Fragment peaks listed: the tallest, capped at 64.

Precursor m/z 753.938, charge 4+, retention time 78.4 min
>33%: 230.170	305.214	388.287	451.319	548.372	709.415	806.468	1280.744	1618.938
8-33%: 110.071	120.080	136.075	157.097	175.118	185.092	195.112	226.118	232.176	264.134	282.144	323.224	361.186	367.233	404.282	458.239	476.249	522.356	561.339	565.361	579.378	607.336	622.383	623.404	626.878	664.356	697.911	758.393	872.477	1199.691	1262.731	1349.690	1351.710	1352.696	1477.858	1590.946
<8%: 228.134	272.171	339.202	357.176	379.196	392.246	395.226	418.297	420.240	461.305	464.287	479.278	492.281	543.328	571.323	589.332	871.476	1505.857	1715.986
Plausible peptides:
1. [TMTpro]-SSQGPSK[TMTpro]PQLPPPPSIPSGNK[TMTpro], 99%
Mods: a TMTpro tag on the N-terminus, a TMTpro tag on K7 and a TMTpro tag on K21 | Share of listed intensity explained: 60% | Bond coverage: 13 of 20 | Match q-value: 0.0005 | Organism: Mus musculus | Neutral mass: 3011.723 Da
Peaks accounted for: [(451.32, "y(1)"), (565.36, "y(2)"), (622.38, "y(3)"), (709.42, "y(4)"), (806.47, "y(5)"), (392.25, "b(1)"), (479.28, "b(2)"), (607.34, "b(3)"), (664.36, "b(4)"), (1280.74, "b(7)"), (1505.86, "b(9)"), (1618.94, "b(10)"), (1715.99, "b(11)"), (395.23, "y(5)-NH3++"), (1262.73, "b(7)-H2O"), (1477.86, "a(9)"), (1590.95, "a(10)"), (157.10, "PS-CO internal"), (185.09, "PS internal"), (195.11, "PP internal"), (226.12, "PQ internal"), (264.13, "PPS-H2O internal"), (282.14, "PPS internal"), (339.20, "PQL internal"), (379.20, "PPPS internal"), (476.25, "PPPPS internal"), (492.28, "PPPSI internal"), (589.33, "PPPPSI internal"), (305.21, "intact tag")]

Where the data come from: The origin of the sample is Mus musculus. The digesting enzyme was trypsin. Mass spectrometer used: Orbitrap Fusion Lumos.